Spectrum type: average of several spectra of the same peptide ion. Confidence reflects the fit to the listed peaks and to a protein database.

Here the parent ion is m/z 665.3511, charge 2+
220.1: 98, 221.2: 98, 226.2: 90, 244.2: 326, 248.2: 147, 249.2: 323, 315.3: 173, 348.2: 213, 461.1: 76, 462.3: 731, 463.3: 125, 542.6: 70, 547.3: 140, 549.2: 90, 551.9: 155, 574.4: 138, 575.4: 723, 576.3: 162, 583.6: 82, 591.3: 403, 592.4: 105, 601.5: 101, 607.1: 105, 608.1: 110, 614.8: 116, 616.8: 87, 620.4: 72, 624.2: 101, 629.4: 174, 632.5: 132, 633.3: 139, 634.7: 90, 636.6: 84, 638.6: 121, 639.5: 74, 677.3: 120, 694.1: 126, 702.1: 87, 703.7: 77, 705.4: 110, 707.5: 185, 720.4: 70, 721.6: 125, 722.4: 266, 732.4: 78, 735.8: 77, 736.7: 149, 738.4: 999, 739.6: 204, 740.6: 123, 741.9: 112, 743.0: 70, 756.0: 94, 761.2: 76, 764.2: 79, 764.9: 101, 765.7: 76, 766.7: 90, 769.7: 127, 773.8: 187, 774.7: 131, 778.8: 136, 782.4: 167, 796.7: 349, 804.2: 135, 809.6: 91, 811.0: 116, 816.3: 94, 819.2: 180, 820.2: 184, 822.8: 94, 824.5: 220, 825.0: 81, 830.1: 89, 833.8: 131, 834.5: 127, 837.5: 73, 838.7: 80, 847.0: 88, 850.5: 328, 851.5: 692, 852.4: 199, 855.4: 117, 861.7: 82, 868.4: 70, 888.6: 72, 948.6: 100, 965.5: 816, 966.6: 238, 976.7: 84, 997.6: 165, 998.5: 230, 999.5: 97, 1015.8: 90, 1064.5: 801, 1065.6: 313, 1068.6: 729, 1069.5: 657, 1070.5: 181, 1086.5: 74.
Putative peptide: QHVNLFEFAPK
Confidence: firm, 99%
Mods: none | Formula: C63H92N16O16 | Explained intensity: 48% | Residues whose order the peaks leave open: P10-K11
Peak identities: y2 244.2, y3 315.3, y4 462.3, y5 591.3, y6 738.4, y7 851.5, y8 965.5, y9 1064.5, y10(2+) 601.5, b7 868.4, b9 1086.5, y2-18 226.2, y6-18 720.4, y7-17 834.5, b2-18 248.2, b2-17 249.2, b3-17 348.2, b4-18 461.1, b6-17 722.4, b7-18 850.5, b8-17 998.5, b9-18 1068.6, y4 13C 463.3, y6 13C 739.6, y7 13C 852.4, y8 13C 966.6, b8-17 13C 999.5, y9 13C 1065.6

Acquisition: Derived from Schizosaccharomyces pombe. Precursor fragmentation: CID. Fragment masses are of low resolution, good to about 0.5 m/z.